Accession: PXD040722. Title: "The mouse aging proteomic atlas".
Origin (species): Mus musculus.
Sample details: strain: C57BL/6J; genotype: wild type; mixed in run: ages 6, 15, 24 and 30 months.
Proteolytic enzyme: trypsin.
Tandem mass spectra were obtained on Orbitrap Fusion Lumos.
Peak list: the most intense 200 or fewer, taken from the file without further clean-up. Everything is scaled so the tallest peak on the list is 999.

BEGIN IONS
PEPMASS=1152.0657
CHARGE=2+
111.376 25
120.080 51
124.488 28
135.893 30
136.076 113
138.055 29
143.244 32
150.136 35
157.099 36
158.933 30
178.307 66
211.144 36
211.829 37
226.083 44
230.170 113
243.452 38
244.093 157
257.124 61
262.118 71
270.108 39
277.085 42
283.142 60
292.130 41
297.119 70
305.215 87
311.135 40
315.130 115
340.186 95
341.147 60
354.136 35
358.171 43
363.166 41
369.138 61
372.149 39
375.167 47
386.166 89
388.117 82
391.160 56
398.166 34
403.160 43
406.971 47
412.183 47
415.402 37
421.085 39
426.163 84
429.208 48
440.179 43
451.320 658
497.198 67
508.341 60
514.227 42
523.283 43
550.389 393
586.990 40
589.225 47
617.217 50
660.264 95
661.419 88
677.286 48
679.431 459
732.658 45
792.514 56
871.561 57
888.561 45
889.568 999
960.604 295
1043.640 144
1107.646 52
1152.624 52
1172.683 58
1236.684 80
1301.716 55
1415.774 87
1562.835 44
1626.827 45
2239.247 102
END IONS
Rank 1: AANEAGYFNEEM[+15.9949]APIEVK[+304.2071], confident, 99%
Monoisotopic mass: 2302.1112 Da; Explained intensity: 74%; Bonds covered: 12 of 17; Protein: 3-ketoacyl-CoA thiolase, mitochondrial (Acaa2, Q8BWT1); Position in protein: 192-209; Protein's organism: Mus musculus
Matched peaks: 120.080 F immonium, 136.076 Y immonium, 211.144 int(PI), 226.083 int(NE-18), 244.093 int(NE), 257.124 b3, 262.118 int(FN), 277.085 int(EM[+15.9949]), 292.130 int(AGY), 297.119 int(ANE-18), 305.215 cleaved tag, 315.130 int(ANE), 340.186 int(PIE), 358.171 a4, 369.138 b4-17, 372.149 int(NEAG), 386.166 b4, 391.160 int(FNE), 440.179 b5-17, 451.320 y1, 497.198 b6-17, 514.227 b6, 550.389 y2, 660.264 b7-17, 661.419 y3-18, 677.286 b7, 679.431 y3, 792.514 y4, 871.561 y5-18, 889.568 y5, 960.604 y6, 1043.640 y7-64, 1107.646 y7, 1172.683 y8-64, 1236.684 y8, 1415.774 y10-64, 1562.835 y11-64, 1626.827 y11